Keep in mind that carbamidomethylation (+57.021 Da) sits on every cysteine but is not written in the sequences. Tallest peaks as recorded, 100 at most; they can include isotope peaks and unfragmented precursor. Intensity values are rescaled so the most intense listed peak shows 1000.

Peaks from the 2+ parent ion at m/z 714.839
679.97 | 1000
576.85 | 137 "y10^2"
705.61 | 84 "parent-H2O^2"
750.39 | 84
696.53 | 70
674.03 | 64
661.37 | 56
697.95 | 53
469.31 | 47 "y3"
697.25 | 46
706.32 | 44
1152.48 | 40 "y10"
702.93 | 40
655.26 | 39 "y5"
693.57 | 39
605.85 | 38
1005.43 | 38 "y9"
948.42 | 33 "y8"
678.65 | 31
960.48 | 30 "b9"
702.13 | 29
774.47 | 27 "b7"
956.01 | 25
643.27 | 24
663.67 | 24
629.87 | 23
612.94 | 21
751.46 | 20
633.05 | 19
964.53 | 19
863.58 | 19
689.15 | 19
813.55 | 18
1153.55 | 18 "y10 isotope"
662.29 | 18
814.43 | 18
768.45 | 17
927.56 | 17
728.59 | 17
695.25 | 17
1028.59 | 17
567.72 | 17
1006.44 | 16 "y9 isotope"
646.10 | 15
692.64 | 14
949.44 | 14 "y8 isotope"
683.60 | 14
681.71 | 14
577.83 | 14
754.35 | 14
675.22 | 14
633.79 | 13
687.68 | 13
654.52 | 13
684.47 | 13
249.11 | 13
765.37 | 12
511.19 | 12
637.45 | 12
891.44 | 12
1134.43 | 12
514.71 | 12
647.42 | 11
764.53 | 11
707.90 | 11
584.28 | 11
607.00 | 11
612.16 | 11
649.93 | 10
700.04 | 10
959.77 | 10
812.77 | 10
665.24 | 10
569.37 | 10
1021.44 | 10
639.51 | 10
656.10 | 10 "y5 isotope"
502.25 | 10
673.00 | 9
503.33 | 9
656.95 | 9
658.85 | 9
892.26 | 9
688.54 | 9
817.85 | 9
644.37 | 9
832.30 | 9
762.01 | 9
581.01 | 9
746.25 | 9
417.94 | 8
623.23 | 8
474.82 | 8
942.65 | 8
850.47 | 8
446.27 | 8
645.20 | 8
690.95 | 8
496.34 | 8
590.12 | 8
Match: YIFGGHVADYMR
Confidence in the match: firm, 99%
Mods: none; Explained intensity: 17%; Cleavages seen: 5 of 11; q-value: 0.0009; Precursor neutral mass: 1427.663 Da; Order not fixed by the main ion series: Y1-I2, G5-V7, A8-D9, Y10-R12

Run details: The protease here was trypsin. Fragmentation was done with CID. Expect fragment mass errors of up to 0.5 m/z.